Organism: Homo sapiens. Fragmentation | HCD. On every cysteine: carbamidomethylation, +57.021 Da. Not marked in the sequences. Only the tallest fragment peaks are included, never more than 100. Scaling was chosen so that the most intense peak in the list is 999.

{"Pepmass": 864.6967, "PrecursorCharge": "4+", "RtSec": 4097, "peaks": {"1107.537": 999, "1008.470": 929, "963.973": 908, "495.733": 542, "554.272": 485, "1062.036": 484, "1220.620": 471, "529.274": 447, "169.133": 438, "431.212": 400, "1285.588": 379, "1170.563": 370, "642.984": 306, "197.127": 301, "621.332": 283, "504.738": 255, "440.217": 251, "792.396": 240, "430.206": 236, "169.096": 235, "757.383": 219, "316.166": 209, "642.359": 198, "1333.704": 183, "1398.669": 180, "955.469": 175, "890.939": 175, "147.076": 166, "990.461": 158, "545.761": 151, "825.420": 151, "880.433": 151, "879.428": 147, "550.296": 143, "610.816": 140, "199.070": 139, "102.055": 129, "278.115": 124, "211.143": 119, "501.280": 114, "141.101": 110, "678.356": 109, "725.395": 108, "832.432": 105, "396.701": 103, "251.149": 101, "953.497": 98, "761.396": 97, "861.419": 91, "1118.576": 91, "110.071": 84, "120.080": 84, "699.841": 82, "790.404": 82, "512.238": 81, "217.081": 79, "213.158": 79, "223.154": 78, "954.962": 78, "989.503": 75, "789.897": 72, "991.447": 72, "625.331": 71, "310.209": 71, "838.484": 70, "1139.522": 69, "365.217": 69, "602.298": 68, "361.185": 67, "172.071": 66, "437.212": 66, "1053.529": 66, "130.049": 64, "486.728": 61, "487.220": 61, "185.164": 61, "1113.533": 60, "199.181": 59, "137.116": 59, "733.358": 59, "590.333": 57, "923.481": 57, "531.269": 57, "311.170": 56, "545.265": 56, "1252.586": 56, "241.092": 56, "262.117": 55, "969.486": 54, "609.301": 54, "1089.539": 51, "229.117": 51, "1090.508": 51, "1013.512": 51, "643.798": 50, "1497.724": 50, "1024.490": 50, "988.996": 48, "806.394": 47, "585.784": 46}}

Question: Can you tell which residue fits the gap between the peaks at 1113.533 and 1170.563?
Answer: The residue matching the gap of 57.030 is glycine (G), residue mass 57.021.

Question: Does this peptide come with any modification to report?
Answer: Yes. To report: deamidation on N22.

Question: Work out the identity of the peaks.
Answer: 102.055 -> immonium E | 110.071 -> immonium H | 120.080 -> immonium F | 130.049 -> y1-NH3 | 141.101 -> internal-PA-CO | 147.076 -> y1 | 169.096 -> internal-PA | 169.133 -> internal-PV-CO | 172.071 -> internal-GN | 185.164 -> internal-VI-CO | 197.127 -> internal-PV | 199.070 -> internal-SE-H2O | 211.143 -> internal-LP | 213.158 -> internal-VI | 217.081 -> internal-SE | 223.154 -> a2 | 229.117 -> internal-DL | 251.149 -> b2 | 262.117 -> internal-FN | 278.115 -> y2 | 310.209 -> internal-LPV | 311.170 -> b6++ | 316.166 -> internal-PAF | 361.185 -> internal-FNV | 365.217 -> internal-PVPA | 396.701 -> b8++ | 430.206 -> internal-PAFN | 431.212 -> b9-H2O++ | 437.212 -> b4 | 440.217 -> b9++ | 495.733 -> b10-H2O++ | 504.738 -> b10++ | 529.274 -> internal-PAFNV | 545.265 -> b11-H2O++ | 545.761 -> b11-NH3++ | 550.296 -> b5 | 554.272 -> b11++ | 585.784 -> y12++ | 590.333 -> y5 | 602.298 -> b12-NH3++ | 610.816 -> b12++ | 621.332 -> b6 | 642.359 -> internal-PAFNVI | 642.984 -> y19+++ | 678.356 -> b7 | 699.841 -> y14++ | 761.396 -> y7 | 792.396 -> b8 | 806.394 -> y16++ | 832.432 -> y8 | 861.419 -> b9-H2O | 879.428 -> b9 | 880.433 -> b9 isotope | 954.962 -> y19-H2O++ | 955.469 -> y19-NH3++ | 963.973 -> y19++ | 969.486 -> y9 | 990.461 -> b10-H2O | 991.447 -> b10-NH3 | 1008.470 -> b10 | 1013.512 -> y20++ | 1053.529 -> y21-NH3++ | 1062.036 -> y21++ | 1090.508 -> b11-NH3 | 1107.537 -> b11 | 1113.533 -> y11 | 1118.576 -> y22++ | 1170.563 -> y12 | 1220.620 -> b12 | 1285.588 -> y13 | 1333.704 -> b13 | 1398.669 -> y14

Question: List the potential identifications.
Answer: HIADLAGNSEVILPVPAFNVIN[+0.9840]GGSHAGNKLAMQ - 99%

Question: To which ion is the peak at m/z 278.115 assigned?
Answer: That's y2 at m/z 278.115, in other words the last 2 residues (MQ), charge 1+.

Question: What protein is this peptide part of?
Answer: Alpha-enolase (ENO1, P06733), residues 133 to 166.